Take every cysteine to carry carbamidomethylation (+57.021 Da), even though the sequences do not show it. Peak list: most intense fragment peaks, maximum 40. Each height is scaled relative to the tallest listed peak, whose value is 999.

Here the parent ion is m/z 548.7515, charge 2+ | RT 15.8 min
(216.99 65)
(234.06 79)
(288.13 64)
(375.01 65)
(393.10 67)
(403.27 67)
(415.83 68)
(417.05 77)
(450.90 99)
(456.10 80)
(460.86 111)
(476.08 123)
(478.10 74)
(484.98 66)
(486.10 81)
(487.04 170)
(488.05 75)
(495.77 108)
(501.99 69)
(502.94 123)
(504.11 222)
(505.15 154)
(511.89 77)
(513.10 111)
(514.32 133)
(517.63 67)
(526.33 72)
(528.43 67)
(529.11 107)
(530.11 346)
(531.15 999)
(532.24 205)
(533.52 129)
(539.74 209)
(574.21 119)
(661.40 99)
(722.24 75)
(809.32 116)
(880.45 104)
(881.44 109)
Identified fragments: 393.10 y3 | 722.24 y6 | 809.32 y7 | 880.45 y8 | 216.99 b2 | 288.13 b3 | 375.01 b4 | 476.08 b5 | 539.74 precursor-H2O++
Proposed sequence: TDASTDLAM[Oxidation]R
Confidence: 0.90
Modified residues: oxidation on M9 | Chemical formula: C42H73N13O19S | Calculated mass: 1095.4866 Da | Explained intensity: 17% | Bonds covered: 5 of 9 | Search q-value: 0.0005 | From protein: Protein Daple (CCDC88C, Q9P219) | Location: 1500-1509 | Precursor neutral mass: 1095.488 Da | Order not shown by the fragments: T1-D2, D6-L7, A8-R10

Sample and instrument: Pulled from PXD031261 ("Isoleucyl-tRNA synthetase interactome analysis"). The sample was prepared from Homo sapiens. Experimental condition: strain: HEK293T; material: cells; extract: anti-Flag affinity purification eluate, in-gel tryptic digest. The peptides come from proteins digested with trypsin. Recorded with CID fragmentation (instrument: Orbitrap Fusion Lumos). Expect fragment mass errors of up to 0.5 m/z.